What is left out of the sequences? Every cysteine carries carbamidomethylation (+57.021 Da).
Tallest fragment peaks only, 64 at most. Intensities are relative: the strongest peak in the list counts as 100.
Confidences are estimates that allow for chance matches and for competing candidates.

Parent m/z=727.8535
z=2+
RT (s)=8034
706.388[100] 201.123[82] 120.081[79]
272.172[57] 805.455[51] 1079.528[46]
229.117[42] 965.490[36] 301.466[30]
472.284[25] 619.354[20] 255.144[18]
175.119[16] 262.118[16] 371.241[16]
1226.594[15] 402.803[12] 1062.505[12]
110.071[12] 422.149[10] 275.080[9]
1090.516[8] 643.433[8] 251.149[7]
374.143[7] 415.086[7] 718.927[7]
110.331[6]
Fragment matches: 175.119 y1 +R, 272.172 y2 +P, 371.241 y3 +V, 472.284 y4 +T, 619.354 y5 +F, 706.388 y6 +S, 805.455 y7 +V, 965.490 y8 +C, 1079.528 y9 +N, 1226.594 y10 +F, 229.117 b2 +DL, 255.144 y2-NH3, 1062.505 y9-NH3, 201.123 a2, 262.118 internal-FN, 275.080 internal-NC, 422.149 internal-FNC, 120.081 Imm-F
First choice: DLFNCVSFTVPR (prob. 90%)
Molecular formula: C65H99N17O19S | Calculated monoisotopic mass: 1453.7024 Da | Precursor mass error: -6.8 ppm | Share of listed intensity explained: 86% | Bond coverage: 10 of 11 | Order not fixed by the main ion series: D1-L2

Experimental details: Organism of origin: Sus scrofa domesticus. The protease here was trypsin. The measurements used Q Exactive HF as the mass spectrometer and HCD for fragmentation.